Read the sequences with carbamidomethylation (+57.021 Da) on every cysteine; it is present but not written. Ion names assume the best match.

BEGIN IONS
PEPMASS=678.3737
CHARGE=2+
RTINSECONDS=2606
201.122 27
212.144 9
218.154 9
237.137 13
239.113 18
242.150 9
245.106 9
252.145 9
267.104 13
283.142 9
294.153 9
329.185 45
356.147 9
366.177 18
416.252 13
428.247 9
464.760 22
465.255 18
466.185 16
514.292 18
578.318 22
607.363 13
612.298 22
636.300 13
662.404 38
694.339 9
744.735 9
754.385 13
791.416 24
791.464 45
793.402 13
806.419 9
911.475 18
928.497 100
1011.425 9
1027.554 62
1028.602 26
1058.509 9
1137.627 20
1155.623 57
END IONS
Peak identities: b2 (201.122), LQ internal (242.150), b3 (329.185), VHE internal (366.177), b4 (428.247), y7 2+ (464.760), y8 2+ (514.292), y9 2+ (578.318), y5 (662.404), b6 (694.339), y7-NH3 (911.475), y7 (928.497), y8 (1027.554), y9-H2O (1137.627), y9 (1155.623)
Best match: TVQVHEVFLQR
Conf.: 0.90
Calculated mass: 1354.7357 Da; Precursor mass error: -2.1 ppm; Intensity explained: 57%; Bond coverage: 4 of 10; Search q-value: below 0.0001; Measured neutral mass: 1354.733 Da

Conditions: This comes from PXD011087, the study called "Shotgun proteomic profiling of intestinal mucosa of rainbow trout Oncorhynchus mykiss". The sample material stems from Oncorhynchus mykiss. Sample details: material: posterior intestinal mucosa; treatment: Yersinia ruckeri biotype 2 (A7959-11) bath exposure; time: 3 days post exposure; extract: FASP tryptic digest. Proteins were subjected to digestion with trypsin. Recorded on TripleTOF 5600.